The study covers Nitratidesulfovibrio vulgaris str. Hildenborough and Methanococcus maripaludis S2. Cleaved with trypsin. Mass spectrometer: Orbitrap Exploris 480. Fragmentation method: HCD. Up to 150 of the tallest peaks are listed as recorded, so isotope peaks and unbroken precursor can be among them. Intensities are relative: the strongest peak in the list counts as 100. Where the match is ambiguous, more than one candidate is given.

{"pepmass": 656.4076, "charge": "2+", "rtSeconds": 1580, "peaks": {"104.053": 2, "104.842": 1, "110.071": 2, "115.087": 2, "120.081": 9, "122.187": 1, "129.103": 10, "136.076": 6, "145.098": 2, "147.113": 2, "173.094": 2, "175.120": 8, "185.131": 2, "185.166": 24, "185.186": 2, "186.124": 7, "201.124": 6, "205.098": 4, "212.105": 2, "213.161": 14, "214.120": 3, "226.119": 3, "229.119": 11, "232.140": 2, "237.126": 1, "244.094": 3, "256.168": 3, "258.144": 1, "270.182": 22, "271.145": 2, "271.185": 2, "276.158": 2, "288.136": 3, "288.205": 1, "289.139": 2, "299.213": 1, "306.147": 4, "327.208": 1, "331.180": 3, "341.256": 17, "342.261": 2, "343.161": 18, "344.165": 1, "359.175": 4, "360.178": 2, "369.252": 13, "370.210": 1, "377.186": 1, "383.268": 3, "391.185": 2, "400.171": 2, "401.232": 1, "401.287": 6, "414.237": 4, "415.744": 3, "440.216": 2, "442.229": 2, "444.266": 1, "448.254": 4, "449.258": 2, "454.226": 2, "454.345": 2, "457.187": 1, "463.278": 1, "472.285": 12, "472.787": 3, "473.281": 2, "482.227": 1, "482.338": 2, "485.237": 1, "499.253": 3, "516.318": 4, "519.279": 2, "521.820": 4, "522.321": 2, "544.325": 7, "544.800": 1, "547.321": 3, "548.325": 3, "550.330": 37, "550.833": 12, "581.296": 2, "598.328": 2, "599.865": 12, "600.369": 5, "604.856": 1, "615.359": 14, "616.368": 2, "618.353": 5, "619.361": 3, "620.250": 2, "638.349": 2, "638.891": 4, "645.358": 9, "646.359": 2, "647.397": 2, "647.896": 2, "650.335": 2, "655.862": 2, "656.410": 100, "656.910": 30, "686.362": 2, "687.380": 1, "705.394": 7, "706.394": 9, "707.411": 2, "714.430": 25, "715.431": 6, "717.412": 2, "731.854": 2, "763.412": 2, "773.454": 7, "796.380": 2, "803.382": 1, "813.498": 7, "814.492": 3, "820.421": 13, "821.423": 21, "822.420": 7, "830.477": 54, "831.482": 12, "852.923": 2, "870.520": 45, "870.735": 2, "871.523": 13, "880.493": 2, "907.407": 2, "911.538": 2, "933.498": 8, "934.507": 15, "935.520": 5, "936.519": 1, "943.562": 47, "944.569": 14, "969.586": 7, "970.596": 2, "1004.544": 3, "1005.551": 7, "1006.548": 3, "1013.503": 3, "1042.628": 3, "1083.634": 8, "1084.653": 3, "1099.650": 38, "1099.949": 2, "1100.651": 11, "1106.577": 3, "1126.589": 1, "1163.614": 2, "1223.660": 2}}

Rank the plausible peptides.
  LVGVIGKEDLLR | secure

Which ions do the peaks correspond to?
175.120 [y1], 185.166 [a2], 186.124 [internal-GK], 213.161 [b2], 256.168 [internal-VGV], 258.144 [internal-KE], 270.182 [b3], 271.185 [b3 iso1], 288.205 [y2], 341.256 [a4], 342.261 [a4 iso1], 369.252 [b4], 401.287 [y3], 415.744 [y7++], 463.278 [y8-H2O++], 472.285 [y8++], 472.787 [y8++ iso1], 482.338 [b5], 516.318 [y4], 521.820 [y9++], 522.321 [y9++ iso1], 550.330 [y10++], 550.833 [y10++ iso1], 599.865 [y11++], 600.369 [y11++ iso1], 645.358 [y5], 646.359 [y5 iso1], 647.397 [prec-H2O++], 647.896 [prec-NH3++], 656.410 [prec++], 656.910 [prec++ iso1], 773.454 [y6], 830.477 [y7], 831.482 [y7 iso1], 943.562 [y8], 944.569 [y8 iso1], 1042.628 [y9], 1099.650 [y10], 1100.651 [y10 iso1]
Further peaks fit a co-eluting peptide: VENVGVVAAQLGR, 2+, precursor 656.38. Ions: 229.119 [b2], 232.140 [y2], 343.161 [b3], 442.229 [b4], 499.253 [b5], 544.325 [y5], 615.359 [y6], 714.430 [y7], 813.498 [y8], 870.520 [y9], 969.586 [y10], 1083.634 [y11]